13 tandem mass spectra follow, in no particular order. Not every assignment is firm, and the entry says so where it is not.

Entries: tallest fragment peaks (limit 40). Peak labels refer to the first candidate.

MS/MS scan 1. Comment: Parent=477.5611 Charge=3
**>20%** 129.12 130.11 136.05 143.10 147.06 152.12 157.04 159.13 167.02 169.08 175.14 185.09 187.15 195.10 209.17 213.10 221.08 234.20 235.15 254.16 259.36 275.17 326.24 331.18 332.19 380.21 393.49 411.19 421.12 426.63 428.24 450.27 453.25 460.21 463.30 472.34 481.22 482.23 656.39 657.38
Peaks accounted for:
147.06  y(1)+
234.20  y(2)+
331.18  y(3)+
656.39  y(6)+
426.63  y(8)++
129.12  y(1)-H2O+
450.27  y(4)-H2O+
167.02  b(2)-H3PO4+
254.16  b(3)-H3PO4+
481.22  b(6)-H3PO4+
657.38  y(6)+ M+1
Sequence: S[+79.9663]PSGGLPVSTHPSK
Chance of being right: 70%
Lower-ranked matches: SPS[+79.9663]GGLPVSTHPSK [25%]
Localization is not certain.

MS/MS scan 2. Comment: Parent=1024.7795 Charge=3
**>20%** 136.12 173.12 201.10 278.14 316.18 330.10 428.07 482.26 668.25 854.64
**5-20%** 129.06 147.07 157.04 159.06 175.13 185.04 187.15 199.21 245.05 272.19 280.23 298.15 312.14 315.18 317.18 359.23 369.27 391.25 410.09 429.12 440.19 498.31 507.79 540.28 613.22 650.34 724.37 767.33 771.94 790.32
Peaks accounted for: nothing assigned
Sequence: unidentified

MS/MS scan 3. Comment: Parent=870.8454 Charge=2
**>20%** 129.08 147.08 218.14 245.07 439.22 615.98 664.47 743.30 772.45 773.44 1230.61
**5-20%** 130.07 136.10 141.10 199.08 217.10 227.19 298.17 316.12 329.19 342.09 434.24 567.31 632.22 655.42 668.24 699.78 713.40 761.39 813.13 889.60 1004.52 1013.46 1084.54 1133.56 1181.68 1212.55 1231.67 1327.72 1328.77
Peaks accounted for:
147.08  y(1)+
218.14  y(2)+
434.24  y(4)+
245.07  b(2)+
316.12  b(3)+
129.08  y(1)-H2O+
329.19  y(3)-H2O+
632.22  y(6)-H3PO4+
761.39  y(7)-H3PO4+
1004.52  y(9)-H3PO4+
1133.56  y(10)-H3PO4+
567.31  y(10)-H3PO4++
1230.61  y(11)-H3PO4+
615.98  y(11)-H3PO4++
1327.72  y(12)-H3PO4+
664.47  y(12)-H3PO4++
699.78  y(13)-H3PO4++
227.19  b(2)-H2O+
298.17  b(3)-H2O+
217.10  a(2)+
713.40  y(12)++ or b(13)-H3PO4++
1231.67  y(11)-H3PO4+ M+1
1328.77  y(12)-H3PO4+ M+1
Sequence: EDAPPEDKES[+79.9663]ESEAK
Chance of being right: 90%
Lower-ranked matches: EDAPPEDKESES[+79.9663]EAK [10%]
Localization is not certain.

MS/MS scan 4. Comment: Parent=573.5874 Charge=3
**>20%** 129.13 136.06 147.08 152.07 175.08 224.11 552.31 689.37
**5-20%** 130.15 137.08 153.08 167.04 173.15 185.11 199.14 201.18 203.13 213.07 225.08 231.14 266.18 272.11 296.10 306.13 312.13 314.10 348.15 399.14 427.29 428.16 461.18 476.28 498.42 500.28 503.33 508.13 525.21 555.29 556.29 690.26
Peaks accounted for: nothing assigned
Sequence: no peptide assigned

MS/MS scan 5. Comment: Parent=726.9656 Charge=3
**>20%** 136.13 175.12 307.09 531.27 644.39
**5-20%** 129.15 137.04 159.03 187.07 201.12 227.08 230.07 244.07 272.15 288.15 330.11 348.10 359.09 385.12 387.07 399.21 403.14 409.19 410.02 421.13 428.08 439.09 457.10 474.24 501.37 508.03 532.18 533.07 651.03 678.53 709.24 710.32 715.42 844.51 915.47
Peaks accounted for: nothing assigned
Sequence: unassigned

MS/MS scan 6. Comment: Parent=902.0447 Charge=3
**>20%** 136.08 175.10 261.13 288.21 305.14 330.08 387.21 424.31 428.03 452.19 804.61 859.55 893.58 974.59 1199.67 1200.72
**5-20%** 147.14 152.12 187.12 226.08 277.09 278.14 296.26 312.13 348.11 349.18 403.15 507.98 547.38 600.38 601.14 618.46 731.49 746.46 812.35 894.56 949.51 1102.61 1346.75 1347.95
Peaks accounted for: nothing assigned
Sequence: none found

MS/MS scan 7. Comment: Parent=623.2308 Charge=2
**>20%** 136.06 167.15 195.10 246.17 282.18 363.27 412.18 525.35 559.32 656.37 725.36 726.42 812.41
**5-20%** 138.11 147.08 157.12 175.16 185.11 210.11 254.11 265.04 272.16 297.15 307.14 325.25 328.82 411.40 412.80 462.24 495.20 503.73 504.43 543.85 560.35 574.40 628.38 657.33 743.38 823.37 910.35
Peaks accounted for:
175.16  y(1)+
246.17  y(2)+
462.24  y(4)+
559.32  y(5)+
823.37  y(7)+
412.18  y(7)++
910.35  y(8)+
504.43  y(9)++
157.12  y(1)-H2O+
628.38  y(6)-H3PO4+
725.36  y(7)-H3PO4+
812.41  y(8)-H3PO4+
325.25  b(4)-H3PO4+
574.40  prec-H3PO4++
560.35  y(5)+ M+1
Sequence: AS[+79.9663]PSPS[+79.9663]PSEAR
Chance of being right: 98%

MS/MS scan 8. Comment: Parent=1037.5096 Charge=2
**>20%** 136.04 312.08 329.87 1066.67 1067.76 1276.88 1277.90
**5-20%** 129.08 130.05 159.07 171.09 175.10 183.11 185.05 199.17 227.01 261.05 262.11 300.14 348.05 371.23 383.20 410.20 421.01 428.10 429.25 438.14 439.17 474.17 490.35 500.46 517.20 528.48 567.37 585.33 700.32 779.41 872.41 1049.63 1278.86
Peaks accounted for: nothing assigned
Sequence: unassigned

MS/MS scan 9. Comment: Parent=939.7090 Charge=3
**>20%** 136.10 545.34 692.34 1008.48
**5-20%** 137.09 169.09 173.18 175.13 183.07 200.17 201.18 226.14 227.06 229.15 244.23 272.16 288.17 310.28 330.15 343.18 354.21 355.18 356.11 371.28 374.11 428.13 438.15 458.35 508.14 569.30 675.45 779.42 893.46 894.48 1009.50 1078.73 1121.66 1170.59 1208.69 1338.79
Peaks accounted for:
175.13  y(1)+
371.28  y(3)+
458.35  y(4)+
545.34  y(5)+
692.34  y(6)+
779.42  y(7)+
893.46  y(8)+
1008.48  y(9)+
1121.66  y(10)+
1208.69  y(11)+
229.15  b(2)+
343.18  b(3)+
354.21  y(3)-NH3+
675.45  y(6)-NH3+
569.30  b(5)-H2O+
201.18  a(2)+
894.48  y(8)+ M+1
1009.50  y(9)+ M+1
Sequence: VENEDEELS[+79.9663]S[+79.9663]STESIDNSFSSPVR
Chance of being right: 20%
Lower-ranked matches: VENEDEELS[+79.9663]SS[+79.9663]TESIDNSFSSPVR [20%]; VENEDEELSS[+79.9663]S[+79.9663]TESIDNSFSSPVR [20%]; VENEDEELS[+79.9663]SST[+79.9663]ESIDNSFSSPVR [10%]
Localization is not certain.

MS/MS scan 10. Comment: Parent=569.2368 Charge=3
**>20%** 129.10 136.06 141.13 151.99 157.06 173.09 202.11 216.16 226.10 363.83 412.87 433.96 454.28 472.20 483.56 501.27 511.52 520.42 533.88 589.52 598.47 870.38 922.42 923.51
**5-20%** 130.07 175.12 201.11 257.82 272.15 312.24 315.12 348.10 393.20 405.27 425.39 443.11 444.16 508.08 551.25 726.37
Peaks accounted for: nothing assigned
Sequence: unidentified

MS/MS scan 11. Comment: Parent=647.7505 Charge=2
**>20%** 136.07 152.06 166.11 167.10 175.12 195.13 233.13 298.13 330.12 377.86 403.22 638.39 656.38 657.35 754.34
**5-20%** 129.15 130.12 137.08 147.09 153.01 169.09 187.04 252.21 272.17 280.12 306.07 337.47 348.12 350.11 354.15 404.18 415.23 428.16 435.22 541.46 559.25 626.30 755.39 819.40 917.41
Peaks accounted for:
175.12  y(1)+
306.07  y(2)+
403.22  y(3)+
754.34  y(6)+
377.86  y(6)++
917.41  y(7)+
541.46  b(4)+
638.39  b(5)+
559.25  y(5)-H3PO4+
656.38  y(6)-H3PO4+
819.40  y(7)-H3PO4+
280.12  b(3)-H3PO4+
350.11  a(3)+
136.07  immonium Y
404.18  y(3)+ M+1
755.39  y(6)+ M+1
Sequence: LS[+79.9663]PYPSS[+79.9663]PMR
Chance of being right: 75%
Lower-ranked matches: LS[+79.9663]PYPS[+79.9663]SPMR [25%]
Localization is not certain.

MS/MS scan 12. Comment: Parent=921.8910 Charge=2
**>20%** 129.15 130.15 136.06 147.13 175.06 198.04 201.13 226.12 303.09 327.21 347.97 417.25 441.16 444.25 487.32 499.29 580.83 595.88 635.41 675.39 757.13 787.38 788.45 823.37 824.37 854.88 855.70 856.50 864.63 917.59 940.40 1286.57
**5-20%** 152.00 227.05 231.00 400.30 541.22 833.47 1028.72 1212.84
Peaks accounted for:
147.13  y(1)+
303.09  y(3)+
417.25  y(4)+
675.39  y(6)+
788.45  y(7)+
917.59  y(8)+
580.83  y(10)++
129.15  y(1)-H2O+
400.30  y(4)-NH3+
1286.57  y(12)-H3PO4+
198.04  b(2)-H2O+
327.21  b(3)-NH3+
441.16  b(4)-H2O+
499.29  b(5)-NH3+
Sequence: QSQDGS[+79.9663]DKEIEENGVK
Chance of being right: 95%
Lower-ranked matches: QS[+79.9663]QDGSDKEIEENGVK [5%]
Localization is not certain.

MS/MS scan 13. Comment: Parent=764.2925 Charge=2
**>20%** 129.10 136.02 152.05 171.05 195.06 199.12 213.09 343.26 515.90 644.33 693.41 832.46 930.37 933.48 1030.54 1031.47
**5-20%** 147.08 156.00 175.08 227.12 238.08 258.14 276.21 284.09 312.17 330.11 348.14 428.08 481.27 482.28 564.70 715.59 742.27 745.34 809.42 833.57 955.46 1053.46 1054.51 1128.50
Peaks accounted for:
175.08  y(1)+
343.26  y(3)+
742.27  y(6)-H2O+
930.37  y(8)-H3PO4+
1128.50  y(10)-H3PO4+
213.09  b(2)-H2O+
284.09  b(3)-H2O+
715.59  prec-H3PO4++
136.02  immonium Y
Sequence: ETAPTS[+79.9663]TYSS[+79.9663]PAR
Chance of being right: 30%
Lower-ranked matches: ETAPTSTYS[+79.9663]S[+79.9663]PAR [25%]; ETAPTSTY[+79.9663]SS[+79.9663]PAR [15%]; ETAPTST[+79.9663]YSS[+79.9663]PAR [10%]
Localization is not certain.

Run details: The material is from Mus musculus. MS/MS acquired on Orbitrap Fusion Lumos. MS2 resolution: low (0.5 m/z tolerance).